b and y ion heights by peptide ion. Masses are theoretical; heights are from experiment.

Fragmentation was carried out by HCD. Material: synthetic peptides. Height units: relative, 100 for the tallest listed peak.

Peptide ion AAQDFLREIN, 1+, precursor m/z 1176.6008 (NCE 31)
	271.140 4 = b3
	386.167 14 = b4
	531.289 6 = y4
	533.235 18 = b5
	646.320 10 = b6
	791.441 100 = y6
	802.421 23 = b7
	906.468 6 = y7
	931.463 38 = b8
	1044.547 44 = b9

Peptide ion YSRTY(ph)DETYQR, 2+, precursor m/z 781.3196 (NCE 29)
	175.119 57 = y1
	303.178 22 = y2
	407.204 31 = b3
	466.241 9 = y3
	567.289 31 = y4
	656.272 47 = y9^2+
	696.331 100 = y5
	699.788 30 = y10^2+
	866.308 97 = b6
	995.351 24 = b7
	1054.388 9 = y7
	1096.398 8 = b8
	1155.435 35 = y8
	1259.462 9 = b9
	1387.520 31 = b10

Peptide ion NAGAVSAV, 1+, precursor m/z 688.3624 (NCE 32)
	186.087 43 = b2
	189.123 7 = y2
	243.109 55 = b3
	276.155 6 = y3
	314.146 100 = b4
	375.224 3 = y4
	413.214 14 = b5
	500.246 4 = b6
	571.283 3 = b7

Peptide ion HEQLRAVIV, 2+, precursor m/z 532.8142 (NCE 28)
	118.086 5 = y1
	231.170 13 = y2
	267.109 39 = b2
	332.680 4 = b5^2+
	368.198 11 = b6^2+
	395.167 4 = b3
	417.733 92 = b7^2+
	474.275 100 = b8^2+
	508.251 2 = b4
	557.377 6 = y5
	664.353 2 = b5
	670.461 10 = y6
	735.390 3 = b6
	798.520 54 = y7
	834.458 21 = b7
	927.562 55 = y8
	947.542 8 = b8